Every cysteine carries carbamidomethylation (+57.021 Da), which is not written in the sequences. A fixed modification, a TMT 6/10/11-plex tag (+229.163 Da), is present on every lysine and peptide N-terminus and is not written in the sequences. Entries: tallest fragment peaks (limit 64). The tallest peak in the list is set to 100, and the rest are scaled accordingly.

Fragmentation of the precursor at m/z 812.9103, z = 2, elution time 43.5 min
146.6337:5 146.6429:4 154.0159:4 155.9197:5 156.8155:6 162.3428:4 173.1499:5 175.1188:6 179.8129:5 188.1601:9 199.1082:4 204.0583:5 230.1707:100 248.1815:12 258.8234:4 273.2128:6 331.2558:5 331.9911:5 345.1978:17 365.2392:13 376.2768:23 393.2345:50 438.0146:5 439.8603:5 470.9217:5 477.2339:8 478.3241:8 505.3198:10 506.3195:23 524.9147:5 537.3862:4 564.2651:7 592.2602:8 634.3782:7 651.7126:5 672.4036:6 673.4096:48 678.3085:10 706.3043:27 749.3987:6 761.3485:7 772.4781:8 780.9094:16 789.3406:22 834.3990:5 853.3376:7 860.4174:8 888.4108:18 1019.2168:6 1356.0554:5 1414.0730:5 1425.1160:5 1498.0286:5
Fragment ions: 230.1707 -> tag ion | 345.1978 -> b1 | 376.2768 -> y1 | 477.2339 -> a2 | 505.3198 -> y2 | 564.2651 -> a3 | 592.2602 -> b3 | 673.4096 -> y4 | 678.3085 -> a4 | 706.3043 -> b4 | 772.4781 -> y5 | 780.9094 -> p-CH4SO++ | 789.3406 -> b5-CH4SO | 853.3376 -> b5 | 888.4108 -> b6-CH4SO
Peptide call: DCSNM[+15.9949]VPAEK, probability 99%
PTMs: oxidation on M5; Elemental formula: C61[13C]8H115N15[15N]2O23S2; Explained intensity: 54%; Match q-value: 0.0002; Organism: Mus musculus; Neutral mass: 1623.806 Da; Residues the ladder does not order: C2-S3, P7-A8

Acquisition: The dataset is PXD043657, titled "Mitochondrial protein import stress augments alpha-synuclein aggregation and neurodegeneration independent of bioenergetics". Species of origin: Mus musculus. Recorded for this sample: material: spinal cord, Triton X-100 insoluble fraction; extract: 0.5% Triton X-100 insoluble fraction. The protease here was trypsin. Instrument of acquisition: Orbitrap Fusion Lumos.